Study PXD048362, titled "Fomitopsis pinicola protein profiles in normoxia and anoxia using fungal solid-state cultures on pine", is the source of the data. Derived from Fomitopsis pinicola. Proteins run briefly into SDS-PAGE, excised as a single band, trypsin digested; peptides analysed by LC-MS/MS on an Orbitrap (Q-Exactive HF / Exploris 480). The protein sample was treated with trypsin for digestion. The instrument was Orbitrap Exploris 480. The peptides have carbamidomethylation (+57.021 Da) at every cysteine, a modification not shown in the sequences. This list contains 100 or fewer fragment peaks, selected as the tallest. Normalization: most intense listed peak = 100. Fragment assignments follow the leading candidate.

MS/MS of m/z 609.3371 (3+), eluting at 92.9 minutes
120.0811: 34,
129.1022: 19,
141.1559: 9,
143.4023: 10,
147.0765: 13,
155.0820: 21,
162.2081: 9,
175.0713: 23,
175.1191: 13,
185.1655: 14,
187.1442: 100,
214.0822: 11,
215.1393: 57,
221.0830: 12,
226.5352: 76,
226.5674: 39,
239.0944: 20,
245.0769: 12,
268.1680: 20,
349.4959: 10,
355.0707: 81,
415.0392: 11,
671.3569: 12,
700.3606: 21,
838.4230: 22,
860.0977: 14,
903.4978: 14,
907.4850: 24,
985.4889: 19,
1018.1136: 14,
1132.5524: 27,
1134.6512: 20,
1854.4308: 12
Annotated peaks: 175.1191 y1, 838.4230 y7, 985.4889 y8, 1132.5524 y9, 700.3606 y12 2+, 215.1393 b2, 187.1442 a2, 268.1680 internal-IPG, 120.0811 imm. F
Match: TIVIPGIFFDINPSHR [probable]
Modified residues: none | Precursor error: +0.4 ppm | Bond coverage: 6 of 15 | Observed mass: 1824.989 Da